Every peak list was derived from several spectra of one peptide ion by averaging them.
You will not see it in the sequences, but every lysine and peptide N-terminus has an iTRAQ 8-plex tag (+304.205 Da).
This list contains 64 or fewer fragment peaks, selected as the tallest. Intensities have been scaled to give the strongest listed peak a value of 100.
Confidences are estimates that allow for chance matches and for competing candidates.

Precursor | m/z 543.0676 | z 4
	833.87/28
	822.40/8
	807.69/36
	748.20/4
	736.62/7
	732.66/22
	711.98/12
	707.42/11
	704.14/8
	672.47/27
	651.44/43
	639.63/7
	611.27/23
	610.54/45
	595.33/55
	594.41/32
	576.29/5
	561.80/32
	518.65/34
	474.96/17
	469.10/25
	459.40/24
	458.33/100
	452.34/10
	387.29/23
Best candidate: VVGFDQDKDVAVLR (0.99)
Modified residues: only the fixed ones
Formula: C83[13C]14H161N25[15N]2O28
Matched intensity: 42%
Bond coverage: 7 of 13
Protein: Protease Do-like 1, chloroplastic (DEGP1, O22609)
Location: 195-208
Order not shown by the fragments: V1-V2, G3-F4, D7-K8, D9-V10, V12-R14
Assignments:
y3	387.29
y4	458.33
y4 M+1	459.40
y8++	610.54
y6	672.47
b4	707.42
b5	822.40
y12++	833.87

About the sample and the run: The sample was taken from Arabidopsis thaliana. Fragmentation used: CID. Fragments were measured at unit resolution, so match them within 0.5 m/z.